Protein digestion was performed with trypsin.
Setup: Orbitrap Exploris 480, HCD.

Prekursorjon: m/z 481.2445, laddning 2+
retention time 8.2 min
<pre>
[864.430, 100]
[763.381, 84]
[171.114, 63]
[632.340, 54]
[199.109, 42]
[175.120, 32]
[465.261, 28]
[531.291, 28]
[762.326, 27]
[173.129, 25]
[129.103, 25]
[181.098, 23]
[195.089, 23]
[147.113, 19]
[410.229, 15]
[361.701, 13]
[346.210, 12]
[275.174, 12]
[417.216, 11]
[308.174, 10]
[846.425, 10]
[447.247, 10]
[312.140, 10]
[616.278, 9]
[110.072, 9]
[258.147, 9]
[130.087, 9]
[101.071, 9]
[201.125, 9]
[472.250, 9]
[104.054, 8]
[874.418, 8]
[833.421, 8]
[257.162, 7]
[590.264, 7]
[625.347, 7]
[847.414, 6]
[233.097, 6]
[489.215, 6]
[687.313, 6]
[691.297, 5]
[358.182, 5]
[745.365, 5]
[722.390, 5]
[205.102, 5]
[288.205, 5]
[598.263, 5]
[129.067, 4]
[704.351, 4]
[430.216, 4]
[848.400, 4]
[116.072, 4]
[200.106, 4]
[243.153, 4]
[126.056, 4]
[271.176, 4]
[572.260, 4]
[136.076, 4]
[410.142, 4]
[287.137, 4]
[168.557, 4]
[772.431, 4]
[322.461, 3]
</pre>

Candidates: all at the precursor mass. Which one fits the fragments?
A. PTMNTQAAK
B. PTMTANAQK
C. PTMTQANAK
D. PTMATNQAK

(B)
How many b and y ions match? 5 for A, 10 for B, 6 for C and 7 for D.

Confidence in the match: 0.99
Peak assignments:
864.430	y(8)+
763.381	y(7)+
171.114	a(2)+
632.340	y(6)+
199.109	b(2)+
531.291	y(5)+
129.103	y(1)-H2O+
181.098	b(2)-H2O+
147.113	y(1)+
346.210	y(3)+
275.174	y(2)+
846.425	y(8)-H2O+
312.140	b(3)-H2O+
616.278	b(6)+
258.147	y(2)-NH3+
130.087	y(1)-NH3+
101.071	imm. Q
104.054	imm. M
257.162	y(2)-H2O+
233.097	internal TM
687.313	b(7)+
745.365	y(7)-H2O+
205.102	internal TM-CO
598.263	b(6)-H2O+
200.106	internal AQ
287.137	internal TAN